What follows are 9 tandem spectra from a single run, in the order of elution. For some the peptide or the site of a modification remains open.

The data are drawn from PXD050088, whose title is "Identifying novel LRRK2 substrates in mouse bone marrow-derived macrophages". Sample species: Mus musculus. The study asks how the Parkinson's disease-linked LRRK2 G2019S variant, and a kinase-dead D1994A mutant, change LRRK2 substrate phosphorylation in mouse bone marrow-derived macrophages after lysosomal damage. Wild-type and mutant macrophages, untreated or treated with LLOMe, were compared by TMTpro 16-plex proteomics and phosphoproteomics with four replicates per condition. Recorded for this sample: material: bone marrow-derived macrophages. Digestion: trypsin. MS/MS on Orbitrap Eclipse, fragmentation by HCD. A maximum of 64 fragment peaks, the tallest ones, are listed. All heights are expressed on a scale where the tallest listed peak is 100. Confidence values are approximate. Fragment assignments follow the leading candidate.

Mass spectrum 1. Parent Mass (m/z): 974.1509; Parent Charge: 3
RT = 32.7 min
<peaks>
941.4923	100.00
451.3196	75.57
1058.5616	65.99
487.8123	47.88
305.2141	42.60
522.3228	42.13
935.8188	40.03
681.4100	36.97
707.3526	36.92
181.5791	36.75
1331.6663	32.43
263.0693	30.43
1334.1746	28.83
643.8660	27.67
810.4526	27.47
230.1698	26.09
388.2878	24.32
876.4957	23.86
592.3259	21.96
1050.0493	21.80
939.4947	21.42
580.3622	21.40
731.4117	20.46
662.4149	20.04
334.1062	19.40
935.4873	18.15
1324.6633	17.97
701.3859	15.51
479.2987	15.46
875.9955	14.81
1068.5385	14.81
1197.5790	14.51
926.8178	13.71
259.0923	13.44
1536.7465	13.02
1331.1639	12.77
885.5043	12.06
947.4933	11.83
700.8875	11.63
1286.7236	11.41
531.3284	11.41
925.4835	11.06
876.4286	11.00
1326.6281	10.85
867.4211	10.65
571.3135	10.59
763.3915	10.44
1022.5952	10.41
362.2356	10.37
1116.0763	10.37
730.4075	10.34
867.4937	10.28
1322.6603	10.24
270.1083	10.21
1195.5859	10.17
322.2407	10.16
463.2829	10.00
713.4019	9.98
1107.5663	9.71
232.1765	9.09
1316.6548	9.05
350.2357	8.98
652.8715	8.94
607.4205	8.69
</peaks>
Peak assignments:
intact tag 305.21
b1 362.24
y1 451.32
b2 463.28
y5-NH3²⁺ 479.30
y5²⁺ 487.81
y6-H2O²⁺ 522.32
y6²⁺ 531.33
b3 592.33
y2 607.42
y9-H2O²⁺ 643.87
y9²⁺ 652.87
y10-H2O²⁺ 700.89
y10-NH3²⁺ 701.39
b4 707.35
precursor-H3PO4³⁺ 941.49
y18-H3PO4²⁺ 1058.56
y19-H3PO4²⁺ 1116.08
y9-H2O 1286.72
Shortlist:
  [TMTpro]-GTEN[Deamidated]GVNGT[Phospho]VTSNGADSPRNRK[TMTpro]: 65%
  [TMTpro]-GTENGVNGTVTSNGADS[Phospho]PRNRK[TMTpro] picked at isotope +1: 20%
From protein: Translocating chain-associated membrane protein 1 (Tram1, Q91V04)
Protein positions: 349-370
Measured neutral mass: 2919.431 Da

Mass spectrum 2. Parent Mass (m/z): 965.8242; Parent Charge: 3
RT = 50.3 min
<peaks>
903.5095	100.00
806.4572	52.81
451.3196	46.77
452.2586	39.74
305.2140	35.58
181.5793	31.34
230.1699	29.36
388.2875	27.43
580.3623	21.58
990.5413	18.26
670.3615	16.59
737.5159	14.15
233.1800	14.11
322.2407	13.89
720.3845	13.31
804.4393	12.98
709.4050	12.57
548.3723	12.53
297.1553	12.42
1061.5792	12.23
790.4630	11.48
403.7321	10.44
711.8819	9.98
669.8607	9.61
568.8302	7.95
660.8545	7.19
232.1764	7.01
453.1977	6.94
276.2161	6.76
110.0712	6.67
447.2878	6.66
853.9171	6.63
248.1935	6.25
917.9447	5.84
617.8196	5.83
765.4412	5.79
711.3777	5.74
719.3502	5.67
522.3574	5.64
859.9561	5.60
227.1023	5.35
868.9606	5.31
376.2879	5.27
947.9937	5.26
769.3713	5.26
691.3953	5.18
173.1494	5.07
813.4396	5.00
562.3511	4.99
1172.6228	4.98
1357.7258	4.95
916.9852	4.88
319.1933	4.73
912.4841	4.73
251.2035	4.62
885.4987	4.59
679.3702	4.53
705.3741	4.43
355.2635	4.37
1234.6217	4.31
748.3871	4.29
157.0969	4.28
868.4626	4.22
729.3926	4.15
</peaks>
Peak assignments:
int PE 227.10
int PAQ 297.16
intact tag 305.21
y4²⁺ 403.73
b3-H3PO4²⁺ 447.29
y1 451.32
y5²⁺ 452.26
int PPEE 453.20
y2-H2O 562.35
b5-H3PO4²⁺ 568.83
y2 580.36
b5²⁺ 617.82
b7-H3PO4²⁺ 669.86
y10-H2O²⁺ 670.36
y10²⁺ 679.37
y3-H2O 691.40
y3 709.41
b8-H3PO4²⁺ 720.38
b1 737.52
b8²⁺ 769.37
y4 806.46
b11-H3PO4²⁺ 868.46
b11-H3PO4²⁺ iso1 868.96
y5-H2O 885.50
y5 903.51
y6 990.54
y7 1061.58
b5 1234.62
y10 1357.73
Shortlist:
  [TMTpro]-K[TMTpro]SS[Phospho]QDSDTPAQASPPEEK[TMTpro] picked at isotope +1: 70%
  [TMTpro]-K[TMTpro]S[Phospho]SQDSDTPAQASPPEEK[TMTpro] picked at isotope +1: 25%
Localization is not certain.
From protein: Rho GTPase-activating protein 27 (Arhgap27, A2AB59)
Protein positions: 457-474
Measured neutral mass: 2894.451 Da (M+1 peak)

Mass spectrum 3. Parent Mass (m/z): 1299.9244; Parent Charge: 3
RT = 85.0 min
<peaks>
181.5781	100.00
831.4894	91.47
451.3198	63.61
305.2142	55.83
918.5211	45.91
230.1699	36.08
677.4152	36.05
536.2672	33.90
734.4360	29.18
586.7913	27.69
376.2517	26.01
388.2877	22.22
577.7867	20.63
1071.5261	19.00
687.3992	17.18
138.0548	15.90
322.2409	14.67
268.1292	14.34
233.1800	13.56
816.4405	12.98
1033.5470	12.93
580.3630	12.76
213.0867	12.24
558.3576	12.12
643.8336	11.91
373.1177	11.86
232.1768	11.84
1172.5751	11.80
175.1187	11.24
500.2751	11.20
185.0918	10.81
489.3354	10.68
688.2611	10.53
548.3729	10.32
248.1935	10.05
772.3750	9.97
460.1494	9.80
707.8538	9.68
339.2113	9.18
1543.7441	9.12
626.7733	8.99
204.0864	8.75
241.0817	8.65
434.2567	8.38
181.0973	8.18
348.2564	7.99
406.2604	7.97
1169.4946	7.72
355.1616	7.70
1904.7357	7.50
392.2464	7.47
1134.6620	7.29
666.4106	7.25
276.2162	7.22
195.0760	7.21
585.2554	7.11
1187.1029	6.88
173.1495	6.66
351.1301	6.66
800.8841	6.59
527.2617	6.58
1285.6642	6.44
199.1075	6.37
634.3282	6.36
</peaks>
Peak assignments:
intact tag 305.21
y3²⁺ 339.21
a1 348.26
int PDC[Carbamidomethyl] 373.12
b1 376.25
y1 451.32
int SPDC[Carbamidomethyl] 460.15
b2 489.34
b3-H3PO4 558.36
y2 580.36
y3 677.42
b4-H3PO4 687.40
int PDC[Carbamidomethyl]SLD 688.26
y4 734.44
b5-H3PO4 816.44
y5 831.49
y6 918.52
y7 1033.55
Shortlist:
  [TMTpro]-ALS[Phospho]EEM[Oxidation]GDTLEEGSASPTSPDC[Carbamidomethyl]SLDSPGPEK[TMTpro]: 90%
Chemical formula: C145[13C]14H256N35[15N]4O67PS2
Explained intensity: 44%
From protein: SAM and SH3 domain-containing protein 3 (Sash3, Q8K352)
Protein positions: 95-125
Measured neutral mass: 3896.751 Da

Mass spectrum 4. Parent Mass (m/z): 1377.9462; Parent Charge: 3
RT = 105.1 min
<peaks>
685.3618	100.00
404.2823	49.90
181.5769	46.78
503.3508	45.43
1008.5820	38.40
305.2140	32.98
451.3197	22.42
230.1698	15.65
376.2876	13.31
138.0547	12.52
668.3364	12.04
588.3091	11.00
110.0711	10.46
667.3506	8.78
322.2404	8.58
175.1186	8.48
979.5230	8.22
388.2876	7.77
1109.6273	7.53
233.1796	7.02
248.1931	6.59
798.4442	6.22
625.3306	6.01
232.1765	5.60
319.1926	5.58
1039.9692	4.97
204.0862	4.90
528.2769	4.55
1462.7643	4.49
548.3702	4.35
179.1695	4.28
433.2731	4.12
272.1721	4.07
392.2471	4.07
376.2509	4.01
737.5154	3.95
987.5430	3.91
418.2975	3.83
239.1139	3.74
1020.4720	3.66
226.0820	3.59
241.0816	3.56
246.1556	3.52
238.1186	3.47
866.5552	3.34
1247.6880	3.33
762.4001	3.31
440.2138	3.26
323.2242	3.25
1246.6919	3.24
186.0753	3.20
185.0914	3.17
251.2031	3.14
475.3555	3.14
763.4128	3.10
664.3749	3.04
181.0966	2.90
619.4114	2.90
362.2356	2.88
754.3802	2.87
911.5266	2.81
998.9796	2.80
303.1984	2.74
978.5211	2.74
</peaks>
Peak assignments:
imm H 110.07
y1 175.12
int PS 185.09
int HT 239.11
y2 246.16
intact tag 305.21
a1 376.29
b1 404.28
int PPSAS 440.21
a2 475.36
b2 503.35
y6 588.31
y7-H2O 667.35
y7-NH3 668.34
y7 685.36
y8 798.44
y9 911.53
b7 987.54
y10 1008.58
y11 1109.63
y12 1246.69
y12 iso1 1247.69
y14 1462.76
Shortlist:
  [TMTpro]-VVPSQGDS[Phospho]DSDTDS[Phospho]SQEENQVSEHTPLLPPSASAR picked at isotope +1: 20%
  [TMTpro]-VVPSQGDS[Phospho]DS[Phospho]DTDSSQEENQVSEHTPLLPPSASAR picked at isotope +1: 15%
  [TMTpro]-VVPSQGDS[Phospho]DSDTDSS[Phospho]QEENQVSEHTPLLPPSASAR picked at isotope +1: 15%
  [TMTpro]-VVPSQGDS[Phospho]DSDT[Phospho]DSSQEENQVSEHTPLLPPSASAR picked at isotope +1: 10%
Localization is not certain.
Measured neutral mass: 4130.817 Da (M+1 peak)

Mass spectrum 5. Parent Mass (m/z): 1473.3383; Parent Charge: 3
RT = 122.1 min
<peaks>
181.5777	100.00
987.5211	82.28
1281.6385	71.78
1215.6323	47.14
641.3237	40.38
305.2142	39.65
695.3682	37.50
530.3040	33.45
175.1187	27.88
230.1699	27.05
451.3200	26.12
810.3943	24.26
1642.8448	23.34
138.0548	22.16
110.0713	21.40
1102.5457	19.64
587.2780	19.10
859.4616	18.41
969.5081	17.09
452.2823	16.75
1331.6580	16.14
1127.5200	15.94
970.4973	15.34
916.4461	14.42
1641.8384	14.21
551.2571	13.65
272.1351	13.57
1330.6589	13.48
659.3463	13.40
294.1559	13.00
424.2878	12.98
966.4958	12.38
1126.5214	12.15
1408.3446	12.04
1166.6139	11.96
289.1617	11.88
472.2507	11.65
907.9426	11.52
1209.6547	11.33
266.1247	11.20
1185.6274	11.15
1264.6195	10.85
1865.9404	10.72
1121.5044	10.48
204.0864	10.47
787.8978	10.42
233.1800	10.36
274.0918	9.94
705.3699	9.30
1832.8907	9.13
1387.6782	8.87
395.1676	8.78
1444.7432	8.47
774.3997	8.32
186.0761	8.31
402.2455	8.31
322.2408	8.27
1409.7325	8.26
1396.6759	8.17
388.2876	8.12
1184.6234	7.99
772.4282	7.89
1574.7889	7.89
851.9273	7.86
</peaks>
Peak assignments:
imm H 110.07
y1 175.12
int HQ 266.12
y2-NH3 272.14
y2 289.16
int GVH 294.16
intact tag 305.21
int HQE 395.17
y3 402.25
a1 424.29
b1 452.28
int DRVT 472.25
y4 530.30
b8²⁺ 641.32
y5 659.35
b3 695.37
y6 772.43
b11²⁺ 787.90
b4 810.39
b12²⁺ 851.93
y7 859.46
b13-NH3²⁺ 907.94
b13²⁺ 916.45
b5 966.50
y8-H2O 969.51
y8-NH3 970.50
y8 987.52
y9 1102.55
b7 1166.61
y10 1215.63
b8-NH3 1264.62
b8 1281.64
y11 1330.66
y11 iso1 1331.66
b11 1574.79
y14 1641.84
y14 iso1 1642.84
Shortlist:
  [TMTpro]-FQDDRVTN[Deamidated]GVHQEPNT[Phospho]GS[Phospho]SPGSPTLDIDQSIEQLNR picked at isotope +1: 90%
Chemical formula: C172[13C]7H285N51[15N]2O73P2
Explained intensity: 65%
From protein: Tensin-3 (Tns3, Q5SSZ5)
Protein positions: 669-704
Measured neutral mass: 4416.993 Da (M+1 peak)

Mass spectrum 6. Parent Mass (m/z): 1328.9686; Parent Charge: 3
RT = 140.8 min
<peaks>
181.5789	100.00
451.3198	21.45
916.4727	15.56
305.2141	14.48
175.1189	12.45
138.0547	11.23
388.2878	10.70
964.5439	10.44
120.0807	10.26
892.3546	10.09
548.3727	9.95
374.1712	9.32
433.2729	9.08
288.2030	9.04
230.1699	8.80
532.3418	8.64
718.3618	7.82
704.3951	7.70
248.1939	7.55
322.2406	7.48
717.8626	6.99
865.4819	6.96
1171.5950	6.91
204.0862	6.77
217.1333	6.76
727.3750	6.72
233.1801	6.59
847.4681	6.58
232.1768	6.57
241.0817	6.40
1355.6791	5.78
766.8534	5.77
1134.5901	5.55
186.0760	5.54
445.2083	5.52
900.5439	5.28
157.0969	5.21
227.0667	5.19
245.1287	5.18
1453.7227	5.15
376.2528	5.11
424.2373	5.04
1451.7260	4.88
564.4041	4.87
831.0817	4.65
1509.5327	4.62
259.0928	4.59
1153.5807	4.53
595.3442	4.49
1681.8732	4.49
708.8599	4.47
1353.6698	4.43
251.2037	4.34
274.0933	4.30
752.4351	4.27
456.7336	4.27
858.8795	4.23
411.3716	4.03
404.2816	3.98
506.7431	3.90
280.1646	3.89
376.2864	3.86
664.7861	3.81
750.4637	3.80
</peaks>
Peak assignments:
imm F 120.08
y1 175.12
y2 288.20
intact tag 305.21
int PFE 374.17
b1 433.27
int PFEA 445.21
b2 532.34
y6 704.40
y14-H3PO4²⁺ 717.86
y14-H3PO4²⁺ iso1 718.36
y14²⁺ 766.85
b5-H2O 847.47
b5 865.48
b6-CH4SO 900.54
y8 916.47
b6 964.54
y11-H2O 1153.58
y11 1171.60
Shortlist:
  [TMTpro]-QVM[Oxidation]SVVQDEESGLPFEAGVEPPS[Phospho]PASPDSVTELR picked at isotope +1: 65%
  [TMTpro]-QVM[Oxidation]SVVQDEESGLPFEAGVEPPSPAS[Phospho]PDSVTELR picked at isotope +1: 20%
Localization is not certain.
From protein: Protein Niban 2 (Niban2, Q8R1F1)
Protein positions: 625-658
Measured neutral mass: 3983.884 Da (M+1 peak)

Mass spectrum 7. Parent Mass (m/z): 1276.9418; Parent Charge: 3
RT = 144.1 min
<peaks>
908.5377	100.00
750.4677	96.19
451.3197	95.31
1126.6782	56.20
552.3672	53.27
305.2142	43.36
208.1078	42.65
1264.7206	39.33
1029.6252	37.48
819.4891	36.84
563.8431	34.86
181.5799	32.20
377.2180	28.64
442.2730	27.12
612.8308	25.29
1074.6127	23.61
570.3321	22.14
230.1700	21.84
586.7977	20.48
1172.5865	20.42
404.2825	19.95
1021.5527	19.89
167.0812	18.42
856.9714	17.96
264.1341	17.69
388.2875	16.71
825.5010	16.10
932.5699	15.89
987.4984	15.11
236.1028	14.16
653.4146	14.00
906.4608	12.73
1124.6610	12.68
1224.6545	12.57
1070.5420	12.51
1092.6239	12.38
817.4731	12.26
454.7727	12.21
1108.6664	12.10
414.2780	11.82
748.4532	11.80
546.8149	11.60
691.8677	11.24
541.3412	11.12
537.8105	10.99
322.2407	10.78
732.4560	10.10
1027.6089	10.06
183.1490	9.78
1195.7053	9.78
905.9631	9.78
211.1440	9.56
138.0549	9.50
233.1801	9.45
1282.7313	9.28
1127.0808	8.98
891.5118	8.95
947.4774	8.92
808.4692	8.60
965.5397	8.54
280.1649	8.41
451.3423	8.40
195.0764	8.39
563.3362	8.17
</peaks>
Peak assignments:
int PL-CO 183.15
int PL 211.14
intact tag 305.21
a1 414.28
b1 442.27
y1 451.32
b5-H3PO4²⁺ 454.77
y2 552.37
y8-H3PO4²⁺ 563.84
b2 570.33
b7-H3PO4²⁺ 586.80
y8²⁺ 612.83
y3 653.41
b9-H3PO4²⁺ 691.87
y4-H2O 732.46
y4 750.47
b4-NH3 808.47
y5-H3PO4 819.49
b4 825.50
b13-H3PO4²⁺ 905.96
b13-H3PO4²⁺ iso1 906.46
b5-H3PO4 908.54
y6-H3PO4 932.57
y7-H3PO4 1029.63
b16-H3PO4²⁺ 1070.54
y8-H3PO4 1126.68
b17-H3PO4²⁺ 1127.08
b7-H3PO4 1172.59
y8 1224.65
Shortlist:
  [TMTpro]-HQVRT[Phospho]PS[Phospho]PLALEDTVELSS[Phospho]PPLS[Phospho]PTTK[TMTpro]: 95%
Chemical formula: C143[13C]14H264N36[15N]4O61P4
Explained intensity: 61%
From protein: Lymphocyte-specific protein 1 (Lsp1, P19973)
Protein positions: 162-188
Measured neutral mass: 3827.804 Da

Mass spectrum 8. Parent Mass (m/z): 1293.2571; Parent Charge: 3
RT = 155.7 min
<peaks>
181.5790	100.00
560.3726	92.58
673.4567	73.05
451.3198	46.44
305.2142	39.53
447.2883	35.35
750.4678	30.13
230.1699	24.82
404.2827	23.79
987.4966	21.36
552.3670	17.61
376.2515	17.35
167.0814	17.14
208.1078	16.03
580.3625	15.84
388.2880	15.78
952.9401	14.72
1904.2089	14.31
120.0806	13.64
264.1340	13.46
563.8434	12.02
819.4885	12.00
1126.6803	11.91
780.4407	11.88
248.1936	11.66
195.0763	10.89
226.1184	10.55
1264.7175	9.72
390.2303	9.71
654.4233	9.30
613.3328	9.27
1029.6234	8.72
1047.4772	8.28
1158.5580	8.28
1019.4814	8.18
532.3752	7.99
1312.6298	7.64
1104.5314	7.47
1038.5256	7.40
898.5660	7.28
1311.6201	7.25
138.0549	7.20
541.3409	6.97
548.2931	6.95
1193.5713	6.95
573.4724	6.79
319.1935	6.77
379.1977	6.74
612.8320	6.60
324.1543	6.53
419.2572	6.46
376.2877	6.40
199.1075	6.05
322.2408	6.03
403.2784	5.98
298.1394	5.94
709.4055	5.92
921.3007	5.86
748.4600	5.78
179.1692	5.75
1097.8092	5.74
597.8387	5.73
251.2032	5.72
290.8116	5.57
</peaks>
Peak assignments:
imm F 120.08
int PAG 226.12
intact tag 305.21
int PPE 324.15
b1 376.25
b2 447.29
y1 451.32
a3 532.38
b3 560.37
y2 580.36
b4 673.46
y3 709.41
y4 780.44
b7 898.57
y15-NH3²⁺ 952.94
y6 1038.53
y9 1311.62
y9 iso1 1312.63
Shortlist:
  [TMTpro]-AALIPAGLS[Phospho]DGQFYS[Phospho]PPESEAGSEEEAEEK[TMTpro] picked at isotope +1: 50%
  [TMTpro]-AALIPAGLSDGQFYS[Phospho]PPES[Phospho]EAGSEEEAEEK[TMTpro] picked at isotope +1: 15%
  [TMTpro]-AALIPAGLS[Phospho]DGQFYSPPES[Phospho]EAGSEEEAEEK[TMTpro] picked at isotope +1: 10%
  [TMTpro]-AALIPAGLSDGQFY[Phospho]S[Phospho]PPESEAGSEEEAEEK[TMTpro] picked at isotope +1: 5%
Localization is not certain.
Measured neutral mass: 3876.749 Da (M+1 peak)

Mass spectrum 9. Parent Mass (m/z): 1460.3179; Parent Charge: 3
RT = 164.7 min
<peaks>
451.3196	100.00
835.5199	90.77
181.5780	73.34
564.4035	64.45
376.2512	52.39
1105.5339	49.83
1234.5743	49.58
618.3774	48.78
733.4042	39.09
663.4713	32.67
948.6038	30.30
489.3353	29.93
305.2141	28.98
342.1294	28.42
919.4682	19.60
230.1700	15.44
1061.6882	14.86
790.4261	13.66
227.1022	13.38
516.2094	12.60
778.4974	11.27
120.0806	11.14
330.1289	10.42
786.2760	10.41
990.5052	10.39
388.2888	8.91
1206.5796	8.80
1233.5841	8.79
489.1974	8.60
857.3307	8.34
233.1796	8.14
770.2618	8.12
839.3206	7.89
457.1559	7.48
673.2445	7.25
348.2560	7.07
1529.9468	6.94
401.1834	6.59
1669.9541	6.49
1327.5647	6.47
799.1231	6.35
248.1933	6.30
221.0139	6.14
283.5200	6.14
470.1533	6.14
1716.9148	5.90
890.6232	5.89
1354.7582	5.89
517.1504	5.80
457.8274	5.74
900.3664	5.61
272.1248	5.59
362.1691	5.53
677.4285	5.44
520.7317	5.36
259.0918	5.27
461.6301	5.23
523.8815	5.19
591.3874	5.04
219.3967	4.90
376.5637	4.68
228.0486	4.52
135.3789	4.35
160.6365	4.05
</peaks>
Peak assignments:
imm F 120.08
int EP 227.10
int EE 259.09
int GDV 272.12
intact tag 305.21
int VDD 330.13
int DEP 342.13
a1 348.26
int DFV 362.17
b1 376.25
y1 451.32
int DPED 457.16
int PEDF 489.20
b2 489.34
y2 564.40
b3 618.38
y3 663.47
b4 733.40
y4 778.50
b5 790.43
y5 835.52
b6 919.47
y6 948.60
b7 990.51
y7 1061.69
b8 1105.53
a9 1206.58
b9 1234.57
Shortlist:
  [TMTpro]-ALEN[Deamidated]GEADEPS[Phospho]FS[Phospho]DPEDFVDDVSEEELLGDVLK[TMTpro]: 90%
Chemical formula: C171[13C]14H284N36[15N]4O77P2
Explained intensity: 72%
From protein: Eukaryotic translation initiation factor 3 subunit B (Eif3b, Q8JZQ9)
Protein positions: 131-163
Measured neutral mass: 4377.932 Da